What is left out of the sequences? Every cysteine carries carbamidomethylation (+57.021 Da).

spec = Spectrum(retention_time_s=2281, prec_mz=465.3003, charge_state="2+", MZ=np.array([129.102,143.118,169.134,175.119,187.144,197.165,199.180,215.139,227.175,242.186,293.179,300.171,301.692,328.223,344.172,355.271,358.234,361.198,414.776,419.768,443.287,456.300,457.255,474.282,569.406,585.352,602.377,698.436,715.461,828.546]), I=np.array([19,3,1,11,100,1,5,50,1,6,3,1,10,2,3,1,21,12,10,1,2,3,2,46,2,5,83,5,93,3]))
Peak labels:
y1 +R: 175.119
y2 +W: 361.198
y3 +L: 474.282
y4 +K: 602.377
y4²⁺: 301.692
y5 +I: 715.461
y5²⁺: 358.234
y6 +L: 828.546
y6²⁺: 414.776
b2 +TL: 215.139
b3 +I: 328.223
b5 +KL: 569.406
y2-NH3: 344.172
y3-NH3: 457.255
y4-NH3: 585.352
y4-NH3²⁺: 293.179
y5-NH3: 698.436
a2: 187.144
prec-H2O²⁺: 456.300
internal LI-CO: 199.180
internal LI: 227.175
internal IK: 242.186
internal LW: 300.171
internal LIK: 355.271
First choice: TLIKLWR
Confidence: firm
Could also be: -
Formula: C45H76N12O9
Precursor mass error: +0.2 ppm
Matched intensity: 94%
Bonds covered: 6 of 6
Precursor neutral mass: 928.586 Da

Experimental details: Conditions of this sample: run type: standard. Spectra were acquired by HCD fragmentation. Source: synthetic peptides.